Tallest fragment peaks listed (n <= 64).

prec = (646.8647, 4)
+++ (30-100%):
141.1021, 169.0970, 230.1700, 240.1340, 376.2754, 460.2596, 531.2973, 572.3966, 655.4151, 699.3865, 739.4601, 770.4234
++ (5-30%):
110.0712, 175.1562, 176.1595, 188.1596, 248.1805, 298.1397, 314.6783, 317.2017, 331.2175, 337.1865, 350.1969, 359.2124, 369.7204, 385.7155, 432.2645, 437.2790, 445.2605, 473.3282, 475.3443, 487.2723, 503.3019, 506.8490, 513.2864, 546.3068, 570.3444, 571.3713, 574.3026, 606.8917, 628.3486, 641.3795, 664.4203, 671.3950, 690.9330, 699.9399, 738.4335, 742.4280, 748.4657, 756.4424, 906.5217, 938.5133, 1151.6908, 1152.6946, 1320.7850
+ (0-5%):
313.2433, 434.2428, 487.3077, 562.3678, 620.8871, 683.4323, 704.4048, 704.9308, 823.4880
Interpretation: (+229.16)-ETAPAAPAAPAPAEK(+229.16)T(+79.97)PVK(+229.16) (99%)
Formula: C105[13C]12H194N24[15N]3O35P | Mass error: +0.6 ppm | Matched intensity: 77% | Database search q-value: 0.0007 | Protein: Histone H1.4 (H1-4, P10412) | Residues: 3-21 | Observed mass: 2583.430 Da | Termini: one end was not made by the enzyme | Residues the ladder does not order: P7-A8, A9-A11, P12-T16
Matched peaks: int AP-CO at 141.1021, int AP at 169.0970, whole tag at 230.1700, int APA at 240.1340, int PAE at 298.1397, a1+ at 331.2175, int PAAP at 337.1865, b1+ at 359.2124, y1+ at 376.2754, a2+ at 432.2645, b2+ at 460.2596, y2+ at 475.3443, int EK(+229.16) at 487.3077, a3+ at 503.3019, y5-H3PO4++ at 506.8490, b3-H2O+ at 513.2864, b3+ at 531.2973, y6-H3PO4++ at 571.3713, y3+ at 572.3966, y7-H3PO4++ at 606.8917, b4+ at 628.3486, y8-H3PO4++ at 655.4151, a5+ at 671.3950, y9-H3PO4++ at 690.9330, b5+ at 699.3865, y8++ at 704.4048, y10-H3PO4++ at 739.4601, a6+ at 742.4280, b6+ at 770.4234, int PAPAEK(+229.16) at 823.4880, b8+ at 938.5133

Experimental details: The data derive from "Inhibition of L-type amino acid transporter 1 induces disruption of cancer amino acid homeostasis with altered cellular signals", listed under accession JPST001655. The biological material was derived from Homo sapiens. The sample: material: biliary tract cancer cells; strain: KKU-213; time: 30 min; extract: Fe(III)-IMAC phosphopeptide enrichment. Protease used: trypsin. Tandem mass spectra were obtained on Q Exactive.